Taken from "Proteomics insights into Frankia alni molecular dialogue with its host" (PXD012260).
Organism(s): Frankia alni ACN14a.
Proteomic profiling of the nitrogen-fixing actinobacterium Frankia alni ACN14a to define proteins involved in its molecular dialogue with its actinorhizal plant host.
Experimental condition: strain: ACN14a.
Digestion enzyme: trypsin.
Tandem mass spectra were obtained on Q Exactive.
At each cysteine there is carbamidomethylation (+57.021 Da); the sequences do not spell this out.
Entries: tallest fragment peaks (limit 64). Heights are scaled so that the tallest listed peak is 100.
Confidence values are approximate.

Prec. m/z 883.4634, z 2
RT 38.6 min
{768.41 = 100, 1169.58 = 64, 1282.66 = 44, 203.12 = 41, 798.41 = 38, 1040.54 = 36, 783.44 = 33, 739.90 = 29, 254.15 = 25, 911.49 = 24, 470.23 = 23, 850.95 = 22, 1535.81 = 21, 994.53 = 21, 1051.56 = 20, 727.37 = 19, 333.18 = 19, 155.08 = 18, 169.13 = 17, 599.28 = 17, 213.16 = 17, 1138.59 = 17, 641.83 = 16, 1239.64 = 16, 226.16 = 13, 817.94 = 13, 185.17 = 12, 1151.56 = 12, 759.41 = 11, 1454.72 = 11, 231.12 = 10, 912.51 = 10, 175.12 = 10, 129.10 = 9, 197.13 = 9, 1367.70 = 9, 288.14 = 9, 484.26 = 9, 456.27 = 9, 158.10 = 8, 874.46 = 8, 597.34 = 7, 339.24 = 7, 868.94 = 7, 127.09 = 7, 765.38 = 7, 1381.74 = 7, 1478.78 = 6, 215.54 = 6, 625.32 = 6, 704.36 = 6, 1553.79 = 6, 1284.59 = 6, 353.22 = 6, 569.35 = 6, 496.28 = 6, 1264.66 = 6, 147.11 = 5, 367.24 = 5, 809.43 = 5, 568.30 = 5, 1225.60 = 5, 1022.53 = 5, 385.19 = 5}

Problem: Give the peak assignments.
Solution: internal GP-CO at 127.09, y1-H2O at 129.10, y1 at 147.11, internal GP at 155.08, internal PV-CO at 169.13, internal PV at 197.13, a2 at 203.12, b2 at 231.12, internal VGP at 254.15, b3 at 288.14, y3 at 333.18, internal VGPV at 353.22, internal GPVL at 367.24, b4 at 385.19, a5 at 456.27, y4 at 470.23, b5 at 484.26, internal PVLEE at 568.30, a6 at 569.35, b6 at 597.34, y5 at 599.28, y11 2+ at 641.83, y6 at 727.37, y13 2+ at 739.90, y14-H2O 2+ at 759.41, y14 2+ at 768.41, y7 at 798.41, y15-NH3 2+ at 809.43, y15 2+ at 817.94, parent-H2O 2+ at 874.46, y8 at 911.49, y9-H2O at 1022.53, y9 at 1040.54, y10-H2O at 1151.56, y10 at 1169.58, y11-H2O at 1264.66, y11 at 1282.66, y12 at 1381.74, y13 at 1478.78, y14 at 1535.81

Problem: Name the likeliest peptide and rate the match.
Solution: MVGPVLEEIAKEHGEK, 99%
Looks chimeric with: IVVSGATSGPNPPAELTR, 2+, precursor 883.48. Ions: y1 at 175.12, b2 at 213.16, y7 at 783.44, y9 at 994.53, y10 at 1051.56, y11 at 1138.59, y12 at 1239.64, y14 at 1367.70, y15 at 1454.72, y16 at 1553.79